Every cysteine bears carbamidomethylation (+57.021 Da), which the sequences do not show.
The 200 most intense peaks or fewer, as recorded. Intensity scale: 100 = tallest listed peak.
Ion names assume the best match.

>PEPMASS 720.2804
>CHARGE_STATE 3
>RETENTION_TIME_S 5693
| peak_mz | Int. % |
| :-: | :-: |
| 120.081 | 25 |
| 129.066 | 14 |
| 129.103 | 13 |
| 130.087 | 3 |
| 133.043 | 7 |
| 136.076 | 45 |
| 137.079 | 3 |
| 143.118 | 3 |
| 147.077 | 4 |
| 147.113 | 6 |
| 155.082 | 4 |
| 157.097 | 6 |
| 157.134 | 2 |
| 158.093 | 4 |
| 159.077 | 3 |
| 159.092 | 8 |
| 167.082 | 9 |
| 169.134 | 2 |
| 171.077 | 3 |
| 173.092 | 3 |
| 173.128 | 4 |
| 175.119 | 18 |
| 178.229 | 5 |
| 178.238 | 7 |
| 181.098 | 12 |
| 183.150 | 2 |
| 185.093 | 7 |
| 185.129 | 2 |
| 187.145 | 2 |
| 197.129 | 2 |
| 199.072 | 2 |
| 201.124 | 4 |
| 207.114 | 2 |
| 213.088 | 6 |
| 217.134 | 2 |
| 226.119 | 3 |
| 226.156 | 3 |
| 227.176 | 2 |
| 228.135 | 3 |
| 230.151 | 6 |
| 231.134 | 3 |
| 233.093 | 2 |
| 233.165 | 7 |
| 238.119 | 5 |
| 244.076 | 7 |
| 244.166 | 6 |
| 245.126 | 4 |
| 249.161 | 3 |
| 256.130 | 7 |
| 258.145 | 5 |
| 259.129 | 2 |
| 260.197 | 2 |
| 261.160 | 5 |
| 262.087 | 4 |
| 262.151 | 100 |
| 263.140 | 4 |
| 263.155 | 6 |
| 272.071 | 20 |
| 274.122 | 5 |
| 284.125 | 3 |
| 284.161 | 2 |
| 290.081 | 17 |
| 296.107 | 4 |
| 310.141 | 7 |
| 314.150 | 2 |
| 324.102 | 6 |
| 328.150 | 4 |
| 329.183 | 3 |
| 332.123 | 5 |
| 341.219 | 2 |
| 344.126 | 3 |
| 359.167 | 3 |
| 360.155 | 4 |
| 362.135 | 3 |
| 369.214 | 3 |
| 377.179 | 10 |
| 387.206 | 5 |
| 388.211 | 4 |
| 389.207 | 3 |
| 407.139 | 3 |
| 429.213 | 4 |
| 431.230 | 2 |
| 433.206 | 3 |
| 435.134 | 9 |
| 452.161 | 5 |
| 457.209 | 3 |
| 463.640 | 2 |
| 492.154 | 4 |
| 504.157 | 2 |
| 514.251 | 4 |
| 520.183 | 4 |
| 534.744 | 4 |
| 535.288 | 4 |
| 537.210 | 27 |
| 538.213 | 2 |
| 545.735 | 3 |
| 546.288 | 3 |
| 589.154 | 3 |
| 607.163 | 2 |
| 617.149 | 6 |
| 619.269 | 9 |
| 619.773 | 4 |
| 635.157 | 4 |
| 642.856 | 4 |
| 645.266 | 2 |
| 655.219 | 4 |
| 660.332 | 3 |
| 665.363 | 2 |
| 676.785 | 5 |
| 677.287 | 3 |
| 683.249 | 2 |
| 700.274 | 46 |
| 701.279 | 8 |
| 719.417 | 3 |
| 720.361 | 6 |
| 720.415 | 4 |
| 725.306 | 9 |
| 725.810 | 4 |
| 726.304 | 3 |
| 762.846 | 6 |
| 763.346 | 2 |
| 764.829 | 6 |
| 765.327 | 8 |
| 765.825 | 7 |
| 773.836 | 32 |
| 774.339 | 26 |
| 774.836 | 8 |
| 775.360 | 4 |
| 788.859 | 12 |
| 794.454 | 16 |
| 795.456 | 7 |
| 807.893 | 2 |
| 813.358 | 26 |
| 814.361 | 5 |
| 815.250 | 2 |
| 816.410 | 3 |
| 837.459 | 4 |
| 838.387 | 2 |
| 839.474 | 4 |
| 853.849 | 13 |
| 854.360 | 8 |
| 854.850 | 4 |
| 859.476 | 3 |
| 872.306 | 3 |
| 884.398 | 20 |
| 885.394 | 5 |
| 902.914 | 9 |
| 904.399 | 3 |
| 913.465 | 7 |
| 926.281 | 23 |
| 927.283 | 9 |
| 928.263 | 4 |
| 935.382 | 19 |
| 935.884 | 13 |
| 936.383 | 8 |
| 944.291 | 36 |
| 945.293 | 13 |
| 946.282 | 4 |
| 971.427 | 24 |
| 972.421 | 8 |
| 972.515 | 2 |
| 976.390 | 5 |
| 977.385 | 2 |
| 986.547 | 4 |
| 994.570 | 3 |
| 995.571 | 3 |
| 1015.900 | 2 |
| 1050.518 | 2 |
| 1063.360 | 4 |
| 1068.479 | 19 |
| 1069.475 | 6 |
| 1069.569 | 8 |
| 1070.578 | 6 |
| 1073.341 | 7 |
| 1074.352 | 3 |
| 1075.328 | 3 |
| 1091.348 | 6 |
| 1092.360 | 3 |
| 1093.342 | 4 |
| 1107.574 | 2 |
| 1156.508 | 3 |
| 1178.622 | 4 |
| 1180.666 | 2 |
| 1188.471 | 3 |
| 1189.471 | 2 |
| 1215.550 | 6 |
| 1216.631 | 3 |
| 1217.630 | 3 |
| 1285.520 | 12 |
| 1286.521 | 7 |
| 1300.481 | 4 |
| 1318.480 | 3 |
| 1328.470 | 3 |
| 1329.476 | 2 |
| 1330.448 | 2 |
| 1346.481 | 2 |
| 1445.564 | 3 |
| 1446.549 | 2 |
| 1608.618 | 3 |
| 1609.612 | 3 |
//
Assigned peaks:
  262.151 y2
  700.274 y5
  136.076 Imm-Y
  944.291 b7
  773.836 y13(2+)
  537.210 y4
  774.339 y13(2+)+i
  813.358 y6
  120.081 Imm-F
  971.427 y8
  926.281 b7-18
  272.071 b2-18
  884.398 y7
  935.382 y15(2+)
  1068.479 y9
  175.119 y1
  290.081 b2
  945.293 b7+i
  853.849 y14(2+)
  935.884 y15(2+)+i
  377.179 y3
  435.134 b3-18
  167.082 int PS-18
  927.283 b7-18+i
  725.306 y12(2+)
  774.836 y13(2+)+2i
  701.279 y5+i
  765.327 y13-17(2+)
  936.383 y15(2+)+2i
  133.043 Imm-C(cam)
  185.093 int PS
  1073.341 b8-18
  765.825 y13-17(2+)+i
  256.130 int PSA
  157.097 int PS-28
  1215.550 y10
  263.155 y2+i
  1069.475 y9+i
  324.102 int CY
  764.829 y13-18(2+)
  885.394 y7+i
  238.119 int PSA-18
  676.785 y11(2+)
  814.361 y6+i
  332.123 int PPD(+21.98)
  158.093 y1-17
  296.107 int CY-28
  534.744 y9(2+)
  725.810 y12(2+)+i
  245.126 y2-17
  520.183 y4-17
  262.087 a2
  360.155 y3-17
  492.154 int CPPD(+21.98)
  1074.352 b8-18+i
  1318.480 a11
  159.077 int SA
  1328.470 b11-18
  359.167 y3-18
  137.079 Imm-Y+i
  369.214 int PSAL
  677.287 y11(2+)+i
  1346.481 b11
  1329.476 b11-18+i
  157.134 int AL-28
  185.129 int AL
  538.213 y4+i
  683.249 y5-17
Proposed sequence: ECYCPPDFPSALYCDSR with a sodium ion in place of a proton (+21.982 Da); the site is not settled
Confidence: 0.90
Protein's organism: Homo sapiens
Measured neutral mass: 2157.819 Da

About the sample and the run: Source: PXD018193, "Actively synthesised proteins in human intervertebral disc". Sample origin: Homo sapiens. Sample details: material: nucleus pulposus; treatment: ex vivo explant culture with heavy arginine and lysine in hypoxia (1% oxygen); time: 7 days; medium: arginine- and lysine-free alpha-MEM with 10% dialysed FBS, Arg6 and Lys4. The proteins underwent trypsin digestion. The measurements used Orbitrap Fusion Lumos as the mass spectrometer and HCD for fragmentation.